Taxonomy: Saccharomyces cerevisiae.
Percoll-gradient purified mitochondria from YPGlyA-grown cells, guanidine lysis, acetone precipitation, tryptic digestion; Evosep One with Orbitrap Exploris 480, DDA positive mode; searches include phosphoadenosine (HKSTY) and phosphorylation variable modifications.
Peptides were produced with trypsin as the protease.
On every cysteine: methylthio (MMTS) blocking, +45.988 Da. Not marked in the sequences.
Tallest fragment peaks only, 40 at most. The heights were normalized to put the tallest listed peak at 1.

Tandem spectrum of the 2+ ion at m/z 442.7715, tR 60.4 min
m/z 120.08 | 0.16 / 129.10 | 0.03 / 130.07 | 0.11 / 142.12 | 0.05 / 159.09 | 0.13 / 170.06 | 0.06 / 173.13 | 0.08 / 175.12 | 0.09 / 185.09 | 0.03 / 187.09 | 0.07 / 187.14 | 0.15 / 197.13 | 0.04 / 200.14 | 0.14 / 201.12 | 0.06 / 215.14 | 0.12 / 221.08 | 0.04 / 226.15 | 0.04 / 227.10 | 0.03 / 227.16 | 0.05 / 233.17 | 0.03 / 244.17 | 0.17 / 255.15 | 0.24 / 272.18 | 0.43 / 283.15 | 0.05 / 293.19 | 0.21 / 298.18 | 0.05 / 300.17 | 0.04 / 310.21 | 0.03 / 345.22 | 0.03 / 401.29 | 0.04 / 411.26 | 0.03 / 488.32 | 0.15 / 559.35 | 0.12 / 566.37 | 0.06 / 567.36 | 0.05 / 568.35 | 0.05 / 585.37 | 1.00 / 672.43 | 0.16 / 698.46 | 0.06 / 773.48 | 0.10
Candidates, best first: {"WLPSILR": 0.99}
Chemical formula: C43H69N11O9 | Error: +0.5 ppm | Matched intensity: 55% | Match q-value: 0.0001 | From protein: Manganese resistance protein MNR2 (MNR2, P35724) | Order not fixed by the main ion series: none
Annotated peaks: imm W = 159.09, int(SI-CO) = 173.13, y1 = 175.12, int(PS) = 185.09, int(SI) = 201.12, a2 = 272.18, y5^2 = 293.19, int(LPS) = 298.18, b2 = 300.17, y3 = 401.29, int(LPSI) = 411.26, y4 = 488.32, y5-H2O = 567.36, y5-NH3 = 568.35, y5 = 585.37, y6 = 698.46